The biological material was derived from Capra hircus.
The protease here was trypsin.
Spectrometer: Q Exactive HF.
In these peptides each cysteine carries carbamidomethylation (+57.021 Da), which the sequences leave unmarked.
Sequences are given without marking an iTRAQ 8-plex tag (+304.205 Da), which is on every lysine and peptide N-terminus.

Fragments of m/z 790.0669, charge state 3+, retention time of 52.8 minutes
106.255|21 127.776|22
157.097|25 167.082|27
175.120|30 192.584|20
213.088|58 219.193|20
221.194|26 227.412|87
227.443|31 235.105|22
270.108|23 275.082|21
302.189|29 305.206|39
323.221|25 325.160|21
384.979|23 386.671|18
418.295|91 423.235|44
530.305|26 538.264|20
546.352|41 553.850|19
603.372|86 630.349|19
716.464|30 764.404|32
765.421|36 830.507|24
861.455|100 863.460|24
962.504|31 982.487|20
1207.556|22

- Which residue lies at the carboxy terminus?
  Arginine, R.

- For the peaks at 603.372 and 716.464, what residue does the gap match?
  The difference is 113.092, which corresponds to leucine or isoleucine (L/I), residue mass 113.084.

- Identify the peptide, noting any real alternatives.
  LQGINCGPDFTPSFANLGR
Est. probability: 99%

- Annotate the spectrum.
  y1 175.12
PD internal 213.09
GPD internal 270.11
NC internal 275.08
b1 418.30
y5 530.31
b2 546.35
b3 603.37
b4 716.46
y7 764.40
b5 830.51
y8 861.46
y9 962.50
y11-NH3 1207.56

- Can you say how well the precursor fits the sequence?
  The deviation from the calculated m/z of 790.0722 is -6.7 ppm.

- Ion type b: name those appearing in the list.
  b1, b2, b3, b4 and b5.

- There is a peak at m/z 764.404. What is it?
  m/z 764.404 is assigned as y7, that is, the last 7 residues (SFANLGR), charge 1+.